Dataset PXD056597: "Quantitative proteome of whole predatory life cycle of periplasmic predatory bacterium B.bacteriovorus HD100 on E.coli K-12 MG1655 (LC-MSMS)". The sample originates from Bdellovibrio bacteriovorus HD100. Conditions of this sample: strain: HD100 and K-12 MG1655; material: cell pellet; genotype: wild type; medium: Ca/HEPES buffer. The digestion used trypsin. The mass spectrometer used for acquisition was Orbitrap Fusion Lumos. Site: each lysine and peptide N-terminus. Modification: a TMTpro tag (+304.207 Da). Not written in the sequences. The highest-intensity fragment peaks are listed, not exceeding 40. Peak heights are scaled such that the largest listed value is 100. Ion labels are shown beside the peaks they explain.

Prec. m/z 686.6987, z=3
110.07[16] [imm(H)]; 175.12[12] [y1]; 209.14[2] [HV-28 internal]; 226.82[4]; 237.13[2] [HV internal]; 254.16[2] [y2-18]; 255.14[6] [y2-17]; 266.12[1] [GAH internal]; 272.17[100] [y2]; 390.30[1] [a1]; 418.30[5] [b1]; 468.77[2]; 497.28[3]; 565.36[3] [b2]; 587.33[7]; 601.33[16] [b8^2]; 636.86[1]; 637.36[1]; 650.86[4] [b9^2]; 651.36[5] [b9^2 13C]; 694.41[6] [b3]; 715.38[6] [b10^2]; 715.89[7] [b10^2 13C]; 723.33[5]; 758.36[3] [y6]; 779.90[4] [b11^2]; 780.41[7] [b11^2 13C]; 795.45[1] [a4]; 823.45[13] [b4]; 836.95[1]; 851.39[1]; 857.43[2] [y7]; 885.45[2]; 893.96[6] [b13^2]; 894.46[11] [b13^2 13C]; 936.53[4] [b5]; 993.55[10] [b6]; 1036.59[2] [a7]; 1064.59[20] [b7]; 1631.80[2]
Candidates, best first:
#1 LFEELGAHVEELDPR (confidence 0.99)
Modified residues: only the fixed ones
Elemental formula: C86[13C]7H145N21[15N]2O29
Matched intensity: 91%
Protein match: Putative amidase (Bd2708, Q6MJR1)
Neutral mass: 2057.074 Da